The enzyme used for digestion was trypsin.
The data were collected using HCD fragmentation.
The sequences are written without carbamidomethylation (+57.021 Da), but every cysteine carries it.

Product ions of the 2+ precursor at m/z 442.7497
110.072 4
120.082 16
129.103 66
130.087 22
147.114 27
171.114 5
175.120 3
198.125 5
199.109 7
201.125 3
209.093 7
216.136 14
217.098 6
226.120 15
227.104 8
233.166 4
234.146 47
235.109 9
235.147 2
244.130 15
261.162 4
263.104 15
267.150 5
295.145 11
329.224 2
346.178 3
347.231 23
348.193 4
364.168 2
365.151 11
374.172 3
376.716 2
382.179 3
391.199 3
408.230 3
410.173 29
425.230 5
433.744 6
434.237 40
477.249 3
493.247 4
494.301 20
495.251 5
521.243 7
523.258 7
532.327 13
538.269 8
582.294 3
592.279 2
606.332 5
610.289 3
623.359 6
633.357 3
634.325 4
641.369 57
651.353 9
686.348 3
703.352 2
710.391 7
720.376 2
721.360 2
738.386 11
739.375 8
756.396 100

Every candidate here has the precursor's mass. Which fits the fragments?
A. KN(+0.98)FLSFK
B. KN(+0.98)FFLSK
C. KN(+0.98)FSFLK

Final answer: B, KN(+0.98)FFLSK.

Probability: 0.99
What each peak is:
- 147.11: y1 +K
- 234.15: y2 +S
- 347.23: y3 +L
- 494.30: y4 +F
- 641.37: y5 +F
- 756.40: y6 +N(+0.98)
- 244.13: b2 +KN(+0.98)
- 391.20: b3 +F
- 538.27: b4 +F
- 651.35: b5 +L
- 738.39: b6 +S
- 129.10: y1-H2O
- 130.09: y1-NH3
- 329.22: y3-H2O
- 623.36: y5-H2O
- 739.38: y6-NH3
- 226.12: b2-H2O
- 227.10: b2-NH3
- 374.17: b3-NH3
- 521.24: b4-NH3
- 634.33: b5-NH3
- 720.38: b6-H2O
- 721.36: b6-NH3
- 216.14: a2
- 710.39: a6
- 433.74: p-H2O²⁺
- 434.24: p-NH3²⁺
- 201.13: int LS
- 233.17: int FL-CO
- 235.11: int N(+0.98)F-CO
- 261.16: int FL
- 263.10: int N(+0.98)F
- 267.15: int FF-CO
- 295.15: int FF
- 348.19: int FLS
- 408.23: int FFL
- 410.17: int N(+0.98)FF
- 523.26: int N(+0.98)FFL
- 120.08: imm. F